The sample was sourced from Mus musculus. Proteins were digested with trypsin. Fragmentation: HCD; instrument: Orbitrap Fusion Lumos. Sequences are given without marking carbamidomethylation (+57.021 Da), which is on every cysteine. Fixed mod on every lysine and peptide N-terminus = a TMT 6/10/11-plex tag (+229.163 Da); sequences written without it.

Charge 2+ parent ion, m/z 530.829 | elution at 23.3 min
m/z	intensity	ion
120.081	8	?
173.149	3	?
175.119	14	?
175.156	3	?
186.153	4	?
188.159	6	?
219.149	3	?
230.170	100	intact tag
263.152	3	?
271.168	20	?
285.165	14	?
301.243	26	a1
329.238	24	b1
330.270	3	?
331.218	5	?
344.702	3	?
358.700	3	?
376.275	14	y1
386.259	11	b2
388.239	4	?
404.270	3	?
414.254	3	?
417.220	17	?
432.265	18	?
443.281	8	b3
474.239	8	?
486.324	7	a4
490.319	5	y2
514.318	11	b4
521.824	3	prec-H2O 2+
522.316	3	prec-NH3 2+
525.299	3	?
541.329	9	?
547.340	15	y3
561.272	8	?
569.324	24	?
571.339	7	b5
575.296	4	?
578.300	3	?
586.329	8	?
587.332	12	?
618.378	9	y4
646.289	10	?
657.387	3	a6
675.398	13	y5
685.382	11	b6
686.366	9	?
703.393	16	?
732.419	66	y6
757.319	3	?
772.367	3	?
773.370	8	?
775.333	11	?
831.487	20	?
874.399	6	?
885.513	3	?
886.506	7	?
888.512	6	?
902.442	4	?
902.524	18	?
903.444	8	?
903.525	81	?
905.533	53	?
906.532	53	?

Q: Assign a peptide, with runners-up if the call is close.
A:
  VGGAGNK (confidence 0.99)